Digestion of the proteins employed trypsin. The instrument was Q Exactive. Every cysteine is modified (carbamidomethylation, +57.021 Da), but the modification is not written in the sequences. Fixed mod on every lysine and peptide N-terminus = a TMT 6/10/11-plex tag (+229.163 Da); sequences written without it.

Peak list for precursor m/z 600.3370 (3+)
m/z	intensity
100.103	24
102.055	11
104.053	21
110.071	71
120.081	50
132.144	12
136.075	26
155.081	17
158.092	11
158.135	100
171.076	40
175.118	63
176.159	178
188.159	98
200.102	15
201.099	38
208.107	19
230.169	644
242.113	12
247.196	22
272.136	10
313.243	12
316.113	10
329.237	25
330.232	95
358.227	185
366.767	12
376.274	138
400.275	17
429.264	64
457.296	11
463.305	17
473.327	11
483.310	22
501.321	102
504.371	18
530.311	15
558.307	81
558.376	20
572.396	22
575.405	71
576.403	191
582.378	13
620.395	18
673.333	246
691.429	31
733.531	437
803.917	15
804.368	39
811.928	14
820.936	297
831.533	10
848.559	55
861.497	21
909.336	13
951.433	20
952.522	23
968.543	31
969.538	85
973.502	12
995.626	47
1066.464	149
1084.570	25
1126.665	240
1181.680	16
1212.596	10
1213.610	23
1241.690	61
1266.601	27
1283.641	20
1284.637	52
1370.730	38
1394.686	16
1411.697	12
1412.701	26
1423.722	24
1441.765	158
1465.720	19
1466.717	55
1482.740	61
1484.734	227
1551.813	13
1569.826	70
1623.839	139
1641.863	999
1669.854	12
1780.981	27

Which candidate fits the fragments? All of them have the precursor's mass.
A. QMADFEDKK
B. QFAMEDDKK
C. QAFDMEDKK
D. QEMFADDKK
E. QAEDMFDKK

It's E: QAEDMFDKK. Looking at matched b and y ions, we get 8 for A, 8 for B, 10 for C, 9 for D and 16 for E.

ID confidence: 0.99
Ion assignments:
* 376.274 = y1
* 733.531 = y2
* 848.559 = y3
* 995.626 = y4
* 1126.665 = y5
* 1241.690 = y6
* 1370.730 = y7
* 1441.765 = y8
* 358.227 = b1
* 429.264 = b2
* 558.307 = b3
* 673.333 = b4
* 804.368 = b5
* 951.433 = b6
* 1066.464 = b7
* 1423.722 = b8
* 831.533 = y3-17
* 330.232 = a1
* 530.311 = a3
* 316.113 = internal AED
* 102.055 = imm(E)
* 104.053 = imm(M)
* 120.081 = imm(F)
* 230.169 = whole tag